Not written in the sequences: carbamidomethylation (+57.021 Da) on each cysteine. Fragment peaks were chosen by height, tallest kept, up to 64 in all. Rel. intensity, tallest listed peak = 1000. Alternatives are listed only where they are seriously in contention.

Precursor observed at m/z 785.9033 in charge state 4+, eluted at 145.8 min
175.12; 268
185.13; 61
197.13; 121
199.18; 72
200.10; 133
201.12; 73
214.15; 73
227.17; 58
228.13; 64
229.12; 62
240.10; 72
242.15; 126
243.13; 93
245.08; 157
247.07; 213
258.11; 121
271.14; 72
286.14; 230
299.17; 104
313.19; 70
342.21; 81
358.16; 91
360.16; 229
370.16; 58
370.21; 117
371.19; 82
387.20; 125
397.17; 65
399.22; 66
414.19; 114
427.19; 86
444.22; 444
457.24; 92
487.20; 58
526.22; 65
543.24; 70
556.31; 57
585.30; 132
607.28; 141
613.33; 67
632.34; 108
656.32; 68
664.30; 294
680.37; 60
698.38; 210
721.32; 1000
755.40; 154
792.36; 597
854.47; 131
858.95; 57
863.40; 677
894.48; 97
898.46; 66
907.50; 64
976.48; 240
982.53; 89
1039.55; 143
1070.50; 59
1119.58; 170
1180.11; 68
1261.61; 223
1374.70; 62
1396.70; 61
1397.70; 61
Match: AAVGASQIGVQGIDELEQIGDLLAAGGYGPDR
Confidence: 99%
Other contenders: nothing close
Modified residues: none | Chemical formula: C135H218N38O48 | Calculated mass: 3139.5786 Da | Intensity explained: 81% | Cleavages seen: 22 of 31 | Organism: Ruegeria pomeroyi | Order not shown by the fragments: A1-V3, I13-E15, L16-Q18, G20-L22, P30-D31
Fragment assignments:
175.12,y(1)
185.13,internal LA
199.18,internal LL-CO
200.10,internal AAG
201.12,internal ID-CO
214.15,a(3)
227.17,internal LL
228.13,internal VQ
229.12,internal ID
240.10,internal EQ-H2O
242.15,b(3)
243.13,internal EL
245.08,internal DE
258.11,internal EQ
286.14,internal GID
299.17,b(4)
313.19,internal LAAG
342.21,a(5)
358.16,internal IDE
370.21,b(5)
371.19,internal LEQ
387.20,y(3)
399.22,internal IGDL
414.19,internal QGID
427.19,y(4)-NH3
444.22,y(4)
457.24,b(6)
487.20,internal DELE
585.30,b(7)
607.28,y(5)
664.30,y(6)
680.37,b(8)-H2O
698.38,b(8)
721.32,y(7)
755.40,b(9)
792.36,y(8)
854.47,b(10)
863.40,y(9)
976.48,y(10)
982.53,b(11)
1039.55,b(12)
1261.61,y(13)
1374.70,y(14)
1396.70,b(15)
1397.70,b(15) M+1

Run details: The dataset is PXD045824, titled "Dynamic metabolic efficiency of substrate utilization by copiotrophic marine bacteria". The study's record names Alteromonas macleodii and Ruegeria pomeroyi DSS-3. Recorded for this sample: strain: DSS-3; material: cells; medium: glucose + acetate. enzyme=trypsin. Mass spectrometer used: Orbitrap Fusion.